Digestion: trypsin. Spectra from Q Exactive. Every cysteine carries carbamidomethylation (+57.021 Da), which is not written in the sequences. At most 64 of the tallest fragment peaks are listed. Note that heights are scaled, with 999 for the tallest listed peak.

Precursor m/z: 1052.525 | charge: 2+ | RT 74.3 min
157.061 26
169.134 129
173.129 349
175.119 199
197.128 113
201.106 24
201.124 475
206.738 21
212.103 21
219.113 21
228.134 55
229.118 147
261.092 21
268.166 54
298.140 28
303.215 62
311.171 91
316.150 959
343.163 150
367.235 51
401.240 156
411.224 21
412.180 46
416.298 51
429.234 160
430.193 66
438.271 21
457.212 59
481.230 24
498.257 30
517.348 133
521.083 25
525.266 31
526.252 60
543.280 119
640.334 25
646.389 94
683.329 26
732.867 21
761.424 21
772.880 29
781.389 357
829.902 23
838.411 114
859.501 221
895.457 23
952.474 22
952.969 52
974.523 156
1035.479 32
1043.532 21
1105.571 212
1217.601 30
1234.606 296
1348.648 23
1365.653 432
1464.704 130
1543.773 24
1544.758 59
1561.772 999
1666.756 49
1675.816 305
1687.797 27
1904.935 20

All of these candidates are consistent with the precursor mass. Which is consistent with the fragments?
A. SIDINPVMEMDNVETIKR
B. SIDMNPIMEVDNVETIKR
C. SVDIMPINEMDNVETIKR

SIDINPVMEMDNVETIKR, labeled A.

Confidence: 99%
What each peak is: 1561.772 is y13+, 316.150 is b3+, 201.124 is b2+, 1365.653 is y11+, 781.389 is y13++, 173.129 is a2+, 1675.816 is y14+, 1234.606 is y10+, 859.501 is y7+, 1105.571 is y9+, 175.119 is y1+, 429.234 is b4+, 974.523 is y8+, 401.240 is a4+, 343.163 is int(DIN), 229.118 is int(ID), 517.348 is y4+, 1464.704 is y12+, 169.134 is int(PV-CO), 543.280 is b5+, 838.411 is y14++, 197.128 is int(PV), 646.389 is y5+, 311.171 is int(NPV), 303.215 is y2+, 526.252 is b5-NH3+, 457.212 is int(PVME), 1544.758 is y13-NH3+, 228.134 is int(IN), 416.298 is y3+, 525.266 is b5-H2O+, 772.880 is y13-NH3++, 298.140 is b3-H2O+, 683.329 is y11++, 640.334 is b6+, 1543.773 is y13-H2O+, 829.902 is y14-NH3++, 952.474 is y16++, 1043.532 is precursor-H2O++, 732.867 is y12++, 212.103 is int(NP), 261.092 is int(ME), 411.224 is b4-H2O+